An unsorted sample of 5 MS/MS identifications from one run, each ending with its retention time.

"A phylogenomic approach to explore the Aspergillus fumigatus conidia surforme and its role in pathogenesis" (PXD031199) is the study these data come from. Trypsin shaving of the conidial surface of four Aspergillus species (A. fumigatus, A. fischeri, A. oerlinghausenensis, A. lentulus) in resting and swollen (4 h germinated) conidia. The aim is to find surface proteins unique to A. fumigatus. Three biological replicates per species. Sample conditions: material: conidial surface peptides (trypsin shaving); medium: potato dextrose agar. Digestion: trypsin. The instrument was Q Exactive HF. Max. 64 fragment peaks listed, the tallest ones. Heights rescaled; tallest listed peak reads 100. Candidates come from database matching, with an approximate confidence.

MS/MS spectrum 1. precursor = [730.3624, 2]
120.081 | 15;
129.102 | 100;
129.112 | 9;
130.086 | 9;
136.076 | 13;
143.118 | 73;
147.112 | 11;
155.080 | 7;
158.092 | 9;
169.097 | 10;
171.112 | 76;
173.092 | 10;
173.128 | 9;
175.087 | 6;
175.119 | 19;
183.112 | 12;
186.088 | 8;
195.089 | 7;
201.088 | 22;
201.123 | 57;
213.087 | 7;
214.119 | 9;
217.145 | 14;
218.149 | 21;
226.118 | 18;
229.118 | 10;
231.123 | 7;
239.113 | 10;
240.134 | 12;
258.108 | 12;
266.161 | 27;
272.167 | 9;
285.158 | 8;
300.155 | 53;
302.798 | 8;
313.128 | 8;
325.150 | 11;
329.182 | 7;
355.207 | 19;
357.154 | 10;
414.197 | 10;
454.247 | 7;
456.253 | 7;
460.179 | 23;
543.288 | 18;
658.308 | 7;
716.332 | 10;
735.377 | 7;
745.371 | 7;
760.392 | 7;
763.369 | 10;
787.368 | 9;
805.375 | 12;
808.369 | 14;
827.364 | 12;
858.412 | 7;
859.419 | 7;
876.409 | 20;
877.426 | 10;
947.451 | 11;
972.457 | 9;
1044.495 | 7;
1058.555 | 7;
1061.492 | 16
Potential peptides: {"VAEVNAAFDSTHKA": 0.99}
Peaks accounted for: y2 = 218.149; y3 = 355.207; y4 = 456.253; y5 = 543.288; y6 = 658.308; y7 = 805.375; y8 = 876.409; y9 = 947.451; y10 = 1061.492; b2 = 171.112; b3 = 300.155; y2-NH3 = 201.123; y7-H2O = 787.368; y8-H2O = 858.412; y10-NH3 = 1044.495; a2 = 143.118; NA-CO internal = 158.092; AE-CO internal = 173.092; NA internal = 186.088; AE internal = 201.088; VN internal = 214.119; EV internal = 229.118; TH internal = 239.113; HK internal = 266.161; AEVN internal = 414.197; F immonium = 120.081; y8-H2O 13C = 859.419
RT (min): 36.0

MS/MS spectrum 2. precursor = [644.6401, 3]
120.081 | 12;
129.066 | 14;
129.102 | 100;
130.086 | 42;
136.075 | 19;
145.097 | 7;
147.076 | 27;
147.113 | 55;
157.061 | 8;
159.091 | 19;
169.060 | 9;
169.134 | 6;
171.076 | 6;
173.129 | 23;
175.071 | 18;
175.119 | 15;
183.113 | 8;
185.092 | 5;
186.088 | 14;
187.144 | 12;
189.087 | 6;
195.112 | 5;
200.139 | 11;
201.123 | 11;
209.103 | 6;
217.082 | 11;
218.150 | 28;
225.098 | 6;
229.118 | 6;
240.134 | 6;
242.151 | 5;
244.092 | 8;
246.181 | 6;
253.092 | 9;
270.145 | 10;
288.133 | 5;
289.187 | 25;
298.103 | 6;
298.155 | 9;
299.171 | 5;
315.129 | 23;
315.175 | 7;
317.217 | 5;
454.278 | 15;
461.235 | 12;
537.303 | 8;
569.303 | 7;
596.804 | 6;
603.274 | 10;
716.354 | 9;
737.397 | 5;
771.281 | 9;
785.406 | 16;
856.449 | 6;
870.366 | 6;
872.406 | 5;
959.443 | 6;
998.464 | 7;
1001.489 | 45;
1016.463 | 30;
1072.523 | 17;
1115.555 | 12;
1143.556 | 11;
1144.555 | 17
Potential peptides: {"SSLGQEWKGSSTDDHAVK": 0.99}
Peaks accounted for: y1 = 147.113; y2 = 246.181; y3 = 317.217; y4 = 454.278; y5 = 569.303; y8 = 872.406; y9 = 959.443; y10 = 1016.463; y11 = 1144.555; b2 = 175.071; y1-H2O = 129.102; y1-NH3 = 130.086; b2-H2O = 157.061; b3-H2O = 270.145; a2 = 147.076; LGQ internal = 299.171; GQE internal = 315.129; W immonium = 159.091
RT (min): 33.8

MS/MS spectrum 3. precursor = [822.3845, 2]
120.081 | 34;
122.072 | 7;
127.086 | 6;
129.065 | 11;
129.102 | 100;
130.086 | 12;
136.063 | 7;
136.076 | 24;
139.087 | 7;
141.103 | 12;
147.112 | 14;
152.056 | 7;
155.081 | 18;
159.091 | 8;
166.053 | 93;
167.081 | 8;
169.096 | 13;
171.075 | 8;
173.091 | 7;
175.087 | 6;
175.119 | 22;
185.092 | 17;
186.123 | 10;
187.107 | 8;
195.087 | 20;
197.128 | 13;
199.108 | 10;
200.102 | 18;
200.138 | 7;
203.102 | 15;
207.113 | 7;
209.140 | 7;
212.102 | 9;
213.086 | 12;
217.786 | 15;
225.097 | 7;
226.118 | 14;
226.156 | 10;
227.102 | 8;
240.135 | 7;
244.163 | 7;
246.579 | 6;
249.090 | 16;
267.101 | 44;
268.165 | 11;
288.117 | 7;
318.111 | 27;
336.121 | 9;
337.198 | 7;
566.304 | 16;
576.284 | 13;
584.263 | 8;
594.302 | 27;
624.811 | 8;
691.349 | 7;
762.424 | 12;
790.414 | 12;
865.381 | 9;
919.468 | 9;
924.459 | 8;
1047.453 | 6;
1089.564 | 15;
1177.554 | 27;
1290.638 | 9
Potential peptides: {"GAALGSHPVTGNDLSTM[+15.9949]": 0.99}
Peaks accounted for: y1 = 166.053; y2 = 267.101; b2 = 129.065; b3 = 200.102; b7 = 594.302; b8 = 691.349; b9 = 790.414; b13 = 1177.554; b14 = 1290.638; y2-CH4SO = 203.102; y2-H2O = 249.090; y3-H2O = 336.121; b7-H2O = 576.284; a7 = 566.304; a9 = 762.424; PVTGND internal = 584.263
RT (min): 38.8

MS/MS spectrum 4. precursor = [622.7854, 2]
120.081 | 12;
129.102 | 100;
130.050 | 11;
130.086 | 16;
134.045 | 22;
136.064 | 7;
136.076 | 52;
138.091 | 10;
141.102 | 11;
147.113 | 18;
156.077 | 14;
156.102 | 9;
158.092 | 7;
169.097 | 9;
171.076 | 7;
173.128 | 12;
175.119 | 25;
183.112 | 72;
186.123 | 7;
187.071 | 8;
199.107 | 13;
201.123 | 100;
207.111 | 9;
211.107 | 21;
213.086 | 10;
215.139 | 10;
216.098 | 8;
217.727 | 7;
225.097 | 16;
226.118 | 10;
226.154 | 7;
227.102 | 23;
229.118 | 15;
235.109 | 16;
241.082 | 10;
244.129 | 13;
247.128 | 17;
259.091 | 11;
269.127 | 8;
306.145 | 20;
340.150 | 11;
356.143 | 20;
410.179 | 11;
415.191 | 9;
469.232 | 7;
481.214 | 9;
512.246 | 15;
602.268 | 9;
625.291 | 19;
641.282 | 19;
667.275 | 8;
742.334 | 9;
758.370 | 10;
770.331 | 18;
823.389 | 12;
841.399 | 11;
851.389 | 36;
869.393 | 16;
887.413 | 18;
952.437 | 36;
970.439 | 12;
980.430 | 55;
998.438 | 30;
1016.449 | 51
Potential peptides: {"EVEERPEELD": 0.99}
Peaks accounted for: y1 = 134.045; y2 = 247.128; y5 = 602.268; y6 = 758.370; y7 = 887.413; y8 = 1016.449; b2 = 229.118; b7 = 869.393; b8 = 998.438; b2-H2O = 211.107; b3-H2O = 340.150; b5-H2O = 625.291; b7-H2O = 851.389; b8-H2O = 980.430; a2 = 201.123; a7 = 841.399; PEE internal = 356.143; EER internal = 415.191; PEEL internal = 469.232; EERP internal = 512.246
RT (min): 29.6

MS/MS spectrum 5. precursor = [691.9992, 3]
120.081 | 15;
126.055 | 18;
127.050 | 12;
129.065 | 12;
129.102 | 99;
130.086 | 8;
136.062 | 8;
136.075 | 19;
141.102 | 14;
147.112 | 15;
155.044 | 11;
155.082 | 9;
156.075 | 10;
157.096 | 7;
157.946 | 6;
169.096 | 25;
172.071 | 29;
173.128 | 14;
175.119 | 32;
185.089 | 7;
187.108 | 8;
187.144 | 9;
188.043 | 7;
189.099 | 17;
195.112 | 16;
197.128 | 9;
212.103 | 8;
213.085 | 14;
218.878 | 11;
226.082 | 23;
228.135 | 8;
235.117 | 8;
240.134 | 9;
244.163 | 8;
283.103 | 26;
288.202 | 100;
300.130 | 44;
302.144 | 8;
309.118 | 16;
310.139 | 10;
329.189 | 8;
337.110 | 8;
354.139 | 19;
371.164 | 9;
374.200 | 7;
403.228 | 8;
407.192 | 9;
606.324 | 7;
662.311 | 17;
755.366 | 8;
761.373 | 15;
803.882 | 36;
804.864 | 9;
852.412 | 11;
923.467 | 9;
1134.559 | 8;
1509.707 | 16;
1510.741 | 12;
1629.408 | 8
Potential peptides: {"GNQAPPPDYASSKVGSDDLR": 0.99}
Peaks accounted for: y1 = 175.119; y2 = 288.202; y3 = 403.228; y6 = 662.311; y7 = 761.373; y11 = 1134.559; y14 = 1509.707; y14 2+ = 755.366; y15 2+ = 803.882; y16 2+ = 852.412; b2 = 172.071; b3 = 300.130; b4 = 371.164; b2-NH3 = 155.044; b3-NH3 = 283.103; b4-NH3 = 354.139; VG-CO internal = 129.102; AP-CO internal = 141.102; VG internal = 157.096; AP internal = 169.096; PD-CO internal = 185.089; PP internal = 195.112; PD internal = 213.085; PPD internal = 310.139; ASSK internal = 374.200; PPPD internal = 407.192; Y immonium = 136.075
RT (min): 36.4